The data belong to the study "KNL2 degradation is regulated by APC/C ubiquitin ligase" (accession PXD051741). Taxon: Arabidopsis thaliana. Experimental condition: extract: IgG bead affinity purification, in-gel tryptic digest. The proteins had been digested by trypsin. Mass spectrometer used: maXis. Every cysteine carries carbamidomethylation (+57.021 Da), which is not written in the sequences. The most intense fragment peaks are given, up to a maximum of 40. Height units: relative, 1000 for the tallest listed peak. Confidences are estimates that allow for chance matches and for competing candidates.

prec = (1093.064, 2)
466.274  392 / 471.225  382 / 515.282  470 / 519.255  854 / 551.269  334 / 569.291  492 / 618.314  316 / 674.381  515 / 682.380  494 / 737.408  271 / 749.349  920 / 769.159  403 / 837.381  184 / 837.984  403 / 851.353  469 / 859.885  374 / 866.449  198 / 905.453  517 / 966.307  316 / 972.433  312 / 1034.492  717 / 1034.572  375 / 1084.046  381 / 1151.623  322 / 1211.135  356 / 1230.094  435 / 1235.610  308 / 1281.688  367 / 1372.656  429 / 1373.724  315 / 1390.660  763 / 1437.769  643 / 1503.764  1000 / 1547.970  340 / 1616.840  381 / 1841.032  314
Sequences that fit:
1) (ac)-LADGAVLIVDAAEGVMVNTER (prob. 0.35)
2) none of these (prob. 0.65)
Measured neutral mass: 2184.113 Da
Fragment ions:
y4	519.255
b6	569.291
y5	618.314
b7	682.380
y6	749.349
y8	905.453
y9	1034.492
parent-H2O^2+	1084.046
b12	1151.623
y13-H2O	1372.656
y13	1390.660
y14	1503.764
y15	1616.840